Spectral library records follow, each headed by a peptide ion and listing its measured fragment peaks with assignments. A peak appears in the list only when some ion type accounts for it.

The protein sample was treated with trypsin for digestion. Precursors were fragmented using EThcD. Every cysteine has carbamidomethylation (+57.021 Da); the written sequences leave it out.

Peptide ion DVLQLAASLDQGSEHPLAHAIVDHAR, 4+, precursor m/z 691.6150
215.102 85 b2
230.137 232 z2
367.196 204 z3
438.233 104 b4-H2O
482.222 105 z4
569.328 191 b5
581.291 107 z5
618.307 94 y17 3+
638.086 210 y24 4+
638.335 132 y24 4+ 13C
640.366 157 b6
660.855 326 z12 2+
685.014 189 y19 3+
687.356 89 parent-NH3 4+
694.373 124 z6
708.690 189 y20 3+
725.377 124 z13 2+
728.430 287 c7
732.369 362 y21 3+
765.412 223 z7
770.065 216 y22 3+
805.411 85 y15 2+
850.447 104 y24 3+
850.778 229 y24 3+ 13C
861.434 153 z16 2+
1000.512 371 c19 2+
1019.004 357 z19 2+
1019.506 566 z19 2+ 13C
1027.014 254 y19 2+
1036.031 233 c20 2+
1036.534 366 c20 2+ 13C
1043.573 102 c10
1054.521 116 z20 2+
1062.529 143 y20 2+
1092.574 113 c21 2+
1093.073 166 c21 2+ 13C
1142.107 594 c22 2+
1142.608 1000 c22 2+ 13C
1199.621 256 c23 2+
1268.149 168 c24 2+
1268.650 305 c24 2+ 13C
1303.668 319 c25 2+
1444.726 132 c14
Certainty: 90%